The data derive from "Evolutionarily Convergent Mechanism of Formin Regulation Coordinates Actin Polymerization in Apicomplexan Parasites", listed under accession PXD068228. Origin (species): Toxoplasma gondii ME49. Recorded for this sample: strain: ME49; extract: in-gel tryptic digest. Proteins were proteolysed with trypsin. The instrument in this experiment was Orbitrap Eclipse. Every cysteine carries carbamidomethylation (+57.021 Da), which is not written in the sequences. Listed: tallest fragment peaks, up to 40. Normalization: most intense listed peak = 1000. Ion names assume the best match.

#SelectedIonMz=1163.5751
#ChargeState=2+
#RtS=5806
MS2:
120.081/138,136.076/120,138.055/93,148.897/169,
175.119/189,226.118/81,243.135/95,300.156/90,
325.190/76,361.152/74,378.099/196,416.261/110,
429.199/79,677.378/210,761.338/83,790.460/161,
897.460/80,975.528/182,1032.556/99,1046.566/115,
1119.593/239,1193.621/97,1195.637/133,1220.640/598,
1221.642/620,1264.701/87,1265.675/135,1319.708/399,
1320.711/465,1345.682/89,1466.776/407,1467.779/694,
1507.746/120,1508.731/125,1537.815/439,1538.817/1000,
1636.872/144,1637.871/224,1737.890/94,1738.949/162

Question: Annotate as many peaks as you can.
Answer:
- y1, 175.119
- y3, 416.261
- y6, 677.378
- y7, 790.460
- y9, 1032.556
- y10, 1119.593
- y11, 1220.640
- y12, 1319.708
- y13, 1466.776
- y14, 1537.815
- y15, 1636.872
- b2, 243.135
- b3, 300.156
- b4, 429.199
- int. CTV, 361.152
- imm. F, 120.081
- y11 isotope, 1221.642
- y12 isotope, 1320.711
- y13 isotope, 1467.779
- y15 isotope, 1637.871

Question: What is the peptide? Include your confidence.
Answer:
  LEGECTVAFVTSNQLGGFLQR (0.99)

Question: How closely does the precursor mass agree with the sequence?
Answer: Compared with the calculated m/z (1163.5784), the error amounts to -2.9 ppm.

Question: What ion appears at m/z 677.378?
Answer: m/z 677.378 is y6: the last 6 residues (GGFLQR), charge 1+.

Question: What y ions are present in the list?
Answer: y1, y3, y6, y7, y9, y10, y11, y12, y13, y14 and y15.

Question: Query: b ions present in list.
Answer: b2, b3 and b4.